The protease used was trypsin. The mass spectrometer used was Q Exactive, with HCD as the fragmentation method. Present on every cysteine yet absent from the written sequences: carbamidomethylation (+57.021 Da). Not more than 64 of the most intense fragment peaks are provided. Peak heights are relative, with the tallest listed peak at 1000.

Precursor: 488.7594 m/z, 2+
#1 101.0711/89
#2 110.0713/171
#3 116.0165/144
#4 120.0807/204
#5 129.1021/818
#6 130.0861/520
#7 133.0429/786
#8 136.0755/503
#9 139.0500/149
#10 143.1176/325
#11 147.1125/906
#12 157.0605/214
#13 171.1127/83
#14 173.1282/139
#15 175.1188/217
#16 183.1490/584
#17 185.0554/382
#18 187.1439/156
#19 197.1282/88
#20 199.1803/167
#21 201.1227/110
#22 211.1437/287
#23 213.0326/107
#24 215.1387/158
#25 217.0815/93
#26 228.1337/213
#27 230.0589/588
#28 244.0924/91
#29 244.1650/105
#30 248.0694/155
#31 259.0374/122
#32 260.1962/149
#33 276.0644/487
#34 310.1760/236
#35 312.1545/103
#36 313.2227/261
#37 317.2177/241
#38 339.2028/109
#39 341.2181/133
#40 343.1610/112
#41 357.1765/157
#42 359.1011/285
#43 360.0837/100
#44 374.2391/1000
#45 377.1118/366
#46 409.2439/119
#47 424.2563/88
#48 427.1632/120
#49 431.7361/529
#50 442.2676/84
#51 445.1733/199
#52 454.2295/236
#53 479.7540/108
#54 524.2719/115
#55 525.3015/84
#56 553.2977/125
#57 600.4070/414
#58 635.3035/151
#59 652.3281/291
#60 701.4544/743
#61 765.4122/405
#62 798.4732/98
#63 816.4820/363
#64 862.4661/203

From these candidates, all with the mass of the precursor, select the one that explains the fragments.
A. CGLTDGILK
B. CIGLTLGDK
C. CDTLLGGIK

C = CDTLLGGIK. Count the b and y ions that match: 3 for A, 2 for B and 10 for C.

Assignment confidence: 99%
Identified fragments: 374.2391 y4, 147.1125 y1, 129.1021 y1-18, 133.0429 a1, 701.4544 y7, 130.0861 y1-17, 276.0644 b2, 600.4070 y6, 377.1118 b3, 816.4820 y8, 359.1011 b3-18, 317.2177 y3, 228.1337 internal LGG, 248.0694 a2, 260.1962 y2, 341.2181 internal LLGG, 479.7540 precursor-18^2+, 244.1650 y5^2+, 798.4732 y8-18